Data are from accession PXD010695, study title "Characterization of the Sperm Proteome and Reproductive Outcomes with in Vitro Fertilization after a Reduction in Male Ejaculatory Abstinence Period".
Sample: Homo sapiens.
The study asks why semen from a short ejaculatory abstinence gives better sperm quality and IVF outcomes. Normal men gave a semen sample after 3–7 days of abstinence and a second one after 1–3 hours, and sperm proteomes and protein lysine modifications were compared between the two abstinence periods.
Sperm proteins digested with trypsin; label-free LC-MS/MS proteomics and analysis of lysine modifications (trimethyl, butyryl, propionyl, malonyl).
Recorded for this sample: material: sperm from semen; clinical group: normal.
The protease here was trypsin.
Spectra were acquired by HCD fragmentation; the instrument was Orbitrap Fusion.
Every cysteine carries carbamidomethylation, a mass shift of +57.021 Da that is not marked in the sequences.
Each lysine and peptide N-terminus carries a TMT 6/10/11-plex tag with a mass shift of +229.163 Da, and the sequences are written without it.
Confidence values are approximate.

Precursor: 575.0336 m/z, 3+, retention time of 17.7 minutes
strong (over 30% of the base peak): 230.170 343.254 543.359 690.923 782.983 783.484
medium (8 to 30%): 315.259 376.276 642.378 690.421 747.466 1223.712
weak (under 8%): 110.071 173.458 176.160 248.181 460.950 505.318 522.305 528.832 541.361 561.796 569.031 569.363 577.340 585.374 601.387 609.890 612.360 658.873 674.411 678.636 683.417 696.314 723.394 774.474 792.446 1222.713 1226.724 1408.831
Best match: LPNLGKHEK
Confidence: 99%
Modified residues: only the fixed ones; Formula: C70[13C]12H138N17[15N]3O19; Theoretical neutral mass: 1722.0761 Da; Matched intensity: 51%; Bond coverage: 6 of 8; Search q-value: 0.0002; Protein: Creatine kinase B-type (CKB, P12277); Protein positions: 299-307; Residues the ladder does not order: P2-N3, G5-K6
Assignments:
  376.276 y1+
  505.318 y2+
  642.378 y3+
  528.832 y5++
  585.374 y6++
  690.923 y8++
  460.950 y8+++
  343.254 b1+
  541.361 b6++
  609.890 b7++
  674.411 b8++
  315.259 a1+
  569.031 precursor-H2O+++
  569.363 precursor-NH3+++
  110.071 immonium H
  230.170 cleaved tag